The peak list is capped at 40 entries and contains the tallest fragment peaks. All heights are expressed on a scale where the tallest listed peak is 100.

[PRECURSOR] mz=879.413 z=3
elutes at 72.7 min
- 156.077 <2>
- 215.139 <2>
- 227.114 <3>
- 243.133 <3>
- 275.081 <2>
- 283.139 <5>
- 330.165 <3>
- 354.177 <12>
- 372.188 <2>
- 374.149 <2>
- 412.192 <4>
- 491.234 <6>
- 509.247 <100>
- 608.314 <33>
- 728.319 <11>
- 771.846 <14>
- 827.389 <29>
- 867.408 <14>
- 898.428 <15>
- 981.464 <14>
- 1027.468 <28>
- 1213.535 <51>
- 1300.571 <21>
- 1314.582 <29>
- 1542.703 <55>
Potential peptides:
* IESSSSHVAEGETLDLNC[Carbamidomethyl]VVPGQAH - 99%
Monoisotopic mass: 2635.2184 Da | Matched intensity: 95% | Cleavages seen: 16 of 24 | Neutral mass: 2635.217 Da
Annotated peaks:
156.077: y(1)
215.139: a(2)
227.114: y(2)
243.133: b(2)
275.081: int. NC[Carbamidomethyl]
283.139: int. PGQ
330.165: b(3)
354.177: int. PGQA
374.149: int. NC[Carbamidomethyl]V
412.192: y(4)
491.234: y(9) 2+
509.247: y(5)
608.314: y(6)
728.319: b(7)
771.846: b(15) 2+
827.389: b(8)
867.408: y(8)
898.428: b(9)
981.464: y(9)
1027.468: b(10)
1213.535: b(12)
1314.582: b(13)
1542.703: b(15)

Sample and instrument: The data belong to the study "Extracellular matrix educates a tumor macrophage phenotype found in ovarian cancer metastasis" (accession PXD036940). The origin of the sample is Homo sapiens. Experimental condition: clinical group: ovarian cancer metastasis; extract: ECM enrichment, urea solubilization, trypsin digest. Proteins were cut into peptides with trypsin. Acquired on Q Exactive.